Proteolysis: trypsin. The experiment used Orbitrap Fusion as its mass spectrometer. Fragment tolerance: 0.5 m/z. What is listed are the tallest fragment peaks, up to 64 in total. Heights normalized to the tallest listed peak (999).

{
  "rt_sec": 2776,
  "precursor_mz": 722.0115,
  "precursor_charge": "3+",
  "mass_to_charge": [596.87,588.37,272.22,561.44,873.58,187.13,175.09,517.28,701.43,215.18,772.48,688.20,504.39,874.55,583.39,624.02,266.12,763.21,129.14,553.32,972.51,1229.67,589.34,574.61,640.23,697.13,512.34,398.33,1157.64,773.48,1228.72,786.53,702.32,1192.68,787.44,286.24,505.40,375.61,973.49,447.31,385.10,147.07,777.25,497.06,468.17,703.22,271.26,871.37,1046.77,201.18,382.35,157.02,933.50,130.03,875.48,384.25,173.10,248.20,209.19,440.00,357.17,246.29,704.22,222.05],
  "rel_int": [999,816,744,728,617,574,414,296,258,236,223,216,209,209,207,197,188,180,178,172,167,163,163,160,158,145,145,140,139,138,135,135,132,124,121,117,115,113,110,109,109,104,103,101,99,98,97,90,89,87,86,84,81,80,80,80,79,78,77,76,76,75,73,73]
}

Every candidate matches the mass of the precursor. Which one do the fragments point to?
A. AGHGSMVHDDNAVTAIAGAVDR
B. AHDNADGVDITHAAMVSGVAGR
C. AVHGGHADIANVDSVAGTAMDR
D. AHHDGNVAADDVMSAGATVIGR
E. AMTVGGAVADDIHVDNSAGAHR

(A)

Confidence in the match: confident
Interpreted peaks: 129.14 b2; 175.09 y1; 248.20 b3-H2O; 266.12 b3; 271.26 b6++; 504.39 b10++; 517.28 y5; 561.44 b11++; 588.37 y6; 589.34 y6 M+1; 596.87 b12++; 640.23 b7; 697.13 b14++; 701.43 y7; 702.32 y7 M+1; 763.21 y15++; 772.48 y8; 773.48 y8 M+1; 777.25 b8; 873.58 y9; 874.55 y9 M+1; 972.51 y10; 973.49 y10 M+1; 1157.64 y12